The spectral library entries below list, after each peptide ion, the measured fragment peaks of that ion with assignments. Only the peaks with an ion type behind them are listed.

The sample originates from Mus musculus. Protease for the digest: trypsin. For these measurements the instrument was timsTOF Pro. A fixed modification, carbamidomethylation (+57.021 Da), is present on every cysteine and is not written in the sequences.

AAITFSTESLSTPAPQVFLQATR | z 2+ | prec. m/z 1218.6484
347.206	2	y3
475.260	4	y4
486.266	3	b5-H2O
573.299	4	b6-H2O
588.346	12	y5
591.322	2	b6
735.415	12	y6
803.391	10	b8-H2O
821.405	15	b8
834.490	2	y7
890.422	5	b9-H2O
908.430	8	b9
1003.512	19	b10-H2O
1021.517	14	b10
1059.591	18	y9
1108.553	15	b11
1130.635	2	y10
1191.590	19	b12-H2O
1209.604	5	b12
1227.689	34	y11
1328.743	3	y12
1415.756	5	y13
2436.283	100	parent
Match probability: 99%

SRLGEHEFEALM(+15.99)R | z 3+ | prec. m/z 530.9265
442.278	8	y4-CH4SO
506.274	6	y4
635.320	12	y5
652.348	11	a6
680.345	22	b6
718.388	18	y6-CH4SO
781.395	7	a7
782.383	19	y6
809.386	28	b7
847.426	8	y7-CH4SO
911.431	5	y7
956.451	8	b8
984.485	5	y8-CH4SO
1156.534	8	b10
1590.767	100	parent
Match probability: 99%